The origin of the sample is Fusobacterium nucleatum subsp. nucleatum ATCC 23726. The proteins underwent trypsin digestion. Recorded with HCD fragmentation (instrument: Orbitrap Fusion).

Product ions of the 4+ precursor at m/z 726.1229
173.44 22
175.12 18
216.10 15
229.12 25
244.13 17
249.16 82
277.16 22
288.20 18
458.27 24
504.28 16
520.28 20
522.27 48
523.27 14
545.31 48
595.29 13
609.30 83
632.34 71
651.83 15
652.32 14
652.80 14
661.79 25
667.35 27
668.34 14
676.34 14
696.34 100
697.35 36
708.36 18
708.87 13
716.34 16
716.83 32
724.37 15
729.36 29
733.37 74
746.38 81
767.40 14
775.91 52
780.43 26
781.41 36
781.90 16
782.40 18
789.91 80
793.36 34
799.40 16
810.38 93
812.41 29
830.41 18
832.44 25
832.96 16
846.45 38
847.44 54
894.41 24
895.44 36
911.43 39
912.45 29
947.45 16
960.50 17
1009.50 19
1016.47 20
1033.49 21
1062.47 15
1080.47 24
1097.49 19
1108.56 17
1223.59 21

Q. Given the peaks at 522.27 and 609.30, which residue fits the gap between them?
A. Spacing 87.03 -> serine (S), residue mass 87.03.

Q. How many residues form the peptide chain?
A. 25 residues.

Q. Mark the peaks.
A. 175.12 is y1, 288.20 is y2, 522.27 is y4, 609.30 is y5, 696.34 is y6, 810.38 is y7, 911.43 is y8, 1097.49 is y10, 277.16 is b2, 520.28 is b4, 667.35 is b5, 780.43 is b6, 895.44 is b7, 1009.50 is b8, 1108.56 is b9, 1223.59 is b10, 676.34 is b11^2, 733.37 is b12^2, 789.91 is b13^2, 846.45 is b14^2, 960.50 is b16^2, 458.27 is y4-CH4SO, 545.31 is y5-CH4SO, 632.34 is y6-CH4SO, 746.38 is y7-CH4SO, 793.36 is y7-NH3, 1033.49 is y10-CH4SO, 1080.47 is y10-NH3, 724.37 is b12-H2O^2, 249.16 is a2, 216.10 is int. TN, 229.12 is int. ID, 244.13 is int. KD, 504.28 is int. IKDF

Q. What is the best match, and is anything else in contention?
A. YIKDFIDNVDKNIIIDATNSSSM[+15.9949]LR - 99%

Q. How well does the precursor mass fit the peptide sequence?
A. Against the calculated m/z of 726.1220, the error is +1.2 ppm.